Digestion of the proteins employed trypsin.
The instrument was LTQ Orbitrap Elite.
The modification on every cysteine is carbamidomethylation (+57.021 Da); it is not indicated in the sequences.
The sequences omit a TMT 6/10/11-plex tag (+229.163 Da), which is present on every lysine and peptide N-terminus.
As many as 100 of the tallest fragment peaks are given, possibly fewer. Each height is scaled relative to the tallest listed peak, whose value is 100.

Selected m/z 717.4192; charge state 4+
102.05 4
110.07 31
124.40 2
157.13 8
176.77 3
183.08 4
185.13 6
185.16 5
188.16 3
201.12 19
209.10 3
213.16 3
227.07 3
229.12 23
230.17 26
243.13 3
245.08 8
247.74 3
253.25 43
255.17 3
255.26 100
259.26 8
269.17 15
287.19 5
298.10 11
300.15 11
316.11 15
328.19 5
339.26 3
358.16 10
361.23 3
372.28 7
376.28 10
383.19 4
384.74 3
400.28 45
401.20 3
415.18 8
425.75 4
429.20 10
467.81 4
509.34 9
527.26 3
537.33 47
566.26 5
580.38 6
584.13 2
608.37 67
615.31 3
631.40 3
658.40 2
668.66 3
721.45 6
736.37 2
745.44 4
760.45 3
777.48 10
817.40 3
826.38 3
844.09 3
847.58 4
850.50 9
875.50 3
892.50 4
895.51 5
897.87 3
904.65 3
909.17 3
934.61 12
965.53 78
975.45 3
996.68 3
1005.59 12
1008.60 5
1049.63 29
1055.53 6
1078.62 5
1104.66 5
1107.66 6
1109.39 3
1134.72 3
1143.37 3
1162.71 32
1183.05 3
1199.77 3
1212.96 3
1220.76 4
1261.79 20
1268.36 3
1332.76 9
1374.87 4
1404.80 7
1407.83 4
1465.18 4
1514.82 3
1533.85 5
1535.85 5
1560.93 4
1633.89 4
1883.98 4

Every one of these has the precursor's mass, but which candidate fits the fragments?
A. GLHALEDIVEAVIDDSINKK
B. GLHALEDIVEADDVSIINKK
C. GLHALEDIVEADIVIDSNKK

Option: C; peptide: GLHALEDIVEADIVIDSNKK. The matched b and y ions number 16 for A, 16 for B and 21 for C.

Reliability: 99%
Explained peaks:
965.53  b7+
608.37  b4+
537.33  b3+
400.28  b2+
1162.71  y6+
110.07  imm H
1049.63  y5+
230.17  whole tag
229.12  int. DI
1261.79  y7+
201.12  int. DI-CO
316.11  int. EAD
269.17  b3++
934.61  y4+
300.15  int. VEA
298.10  int. EAD-H2O
376.28  y1+
358.16  int. LED
429.20  int. ALED
509.34  a3+
850.50  b6+
415.18  int. VEAD
245.08  int. ED
157.13  int. AL-CO
372.28  a2+
580.38  a4+
185.13  int. AL
721.45  b5+
185.16  int. IV-CO
287.19  b1+
328.19  int. DIV
1078.62  b8+
425.75  b6++
467.81  y4++
102.05  imm E
1560.93  y10+
1374.87  y8+
847.58  y3+
631.40  y7++
209.10  int. HA
227.07  int. ED-H2O
243.13  int. LE
213.16  int. IV
361.23  b5++